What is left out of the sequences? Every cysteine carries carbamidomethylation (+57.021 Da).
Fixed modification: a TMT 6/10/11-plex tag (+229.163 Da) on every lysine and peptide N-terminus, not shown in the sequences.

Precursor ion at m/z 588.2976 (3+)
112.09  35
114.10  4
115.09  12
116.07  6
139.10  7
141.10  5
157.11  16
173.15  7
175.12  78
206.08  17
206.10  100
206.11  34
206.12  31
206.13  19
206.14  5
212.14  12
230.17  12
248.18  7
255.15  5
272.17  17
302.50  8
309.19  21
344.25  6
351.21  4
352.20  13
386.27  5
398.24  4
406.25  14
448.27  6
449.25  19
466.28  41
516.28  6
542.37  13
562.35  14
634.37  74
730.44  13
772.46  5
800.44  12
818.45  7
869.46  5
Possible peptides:
1. RRRS[Phospho]PS[Phospho]PAPPPR 0.99
Protein: Serine/arginine repetitive matrix protein 1 (SRRM1, Q8IYB3)
Protein's organism: Homo sapiens
Precursor neutral mass: 1761.871 Da
Peak annotations:
ion	m/z
imm. R-NH3	112.09
y1-H2O	157.11
y1	175.12
tag ion	230.17
y2-NH3	255.15
y2	272.17
y3-H2O	351.21
y3-NH3	352.20
b1	386.27
y4-H2O	448.27
y4-NH3	449.25
y4	466.28
b6-H3PO4^2	516.28
b2	542.37
y6	634.37
y8-H3PO4	800.44

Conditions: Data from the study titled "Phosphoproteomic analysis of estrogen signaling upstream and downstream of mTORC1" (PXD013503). The sample originates from Homo sapiens. Recorded for this sample: strain: MCF-7; material: cells; mixed conditions: estrogen; estrogen plus rapamycin. Acquisition instrument: Q Exactive.